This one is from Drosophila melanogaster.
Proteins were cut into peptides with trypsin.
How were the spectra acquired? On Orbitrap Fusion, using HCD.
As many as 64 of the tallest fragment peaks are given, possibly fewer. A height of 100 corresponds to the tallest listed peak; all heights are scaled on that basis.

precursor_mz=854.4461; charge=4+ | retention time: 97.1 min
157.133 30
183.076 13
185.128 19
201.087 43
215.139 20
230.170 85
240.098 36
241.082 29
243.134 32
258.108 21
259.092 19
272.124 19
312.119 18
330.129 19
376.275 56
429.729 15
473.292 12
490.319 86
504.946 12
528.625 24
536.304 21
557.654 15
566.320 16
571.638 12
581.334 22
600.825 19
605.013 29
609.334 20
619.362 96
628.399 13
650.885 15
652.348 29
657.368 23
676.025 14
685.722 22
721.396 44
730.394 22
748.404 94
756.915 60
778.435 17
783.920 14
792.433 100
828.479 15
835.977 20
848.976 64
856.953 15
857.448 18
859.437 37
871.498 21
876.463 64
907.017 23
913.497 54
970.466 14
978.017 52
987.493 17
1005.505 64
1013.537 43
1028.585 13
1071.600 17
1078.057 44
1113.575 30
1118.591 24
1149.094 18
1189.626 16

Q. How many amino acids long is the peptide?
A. 26 residues in total.

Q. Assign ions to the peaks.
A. y1 376.275, y2 490.319, y3 619.362, y4 748.404, y5 876.463, y6 1005.505, y7 1118.591, y8 1189.626, y16++ 987.493, b7 1071.600, b7++ 536.304, b8++ 600.825, b9++ 657.368, b10++ 721.396, b11++ 756.915, b11+++ 504.946, b12++ 792.433, b12+++ 528.625, b13++ 848.976, b13+++ 566.320, b14++ 913.497, b14+++ 609.334, b15++ 978.017, b15+++ 652.348, b16++ 1013.537, b16+++ 676.025, b17++ 1078.057, b18++ 1113.575, b19++ 1149.094, y2-NH3 473.292, y4-H2O 730.394, y5-NH3 859.437, y5-H2O++ 429.729, b12-NH3++ 783.920, int(AL-CO) 157.133, int(EA-H2O) 183.076, int(AL) 185.128, int(EA) 201.087, int(LE-CO) 215.139, int(EQ-H2O) 240.098, int(EE-H2O) 241.082, int(LE) 243.134, int(EQ) 258.108, int(EE) 259.092, int(AEA) 272.124, int(EAE-H2O) 312.119, int(EAE) 330.129, intact tag 230.170

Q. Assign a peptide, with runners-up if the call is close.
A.
1. RLEAEK[TMT6plex]DELQAALEEAEAALEQEENK[TMT6plex]	almost certain, 99%

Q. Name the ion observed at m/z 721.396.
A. m/z 721.396 corresponds to b10++, i.e. the first 10 residues (RLEAEKDELQ), charge 2+.

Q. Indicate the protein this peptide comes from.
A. Myosin heavy chain, muscle (Mhc, P05661), residues 1531 to 1556 (not unique: other genes encoding it, 1).

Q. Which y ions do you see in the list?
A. y1, y2, y3, y4, y5, y6, y7, y8 and y16.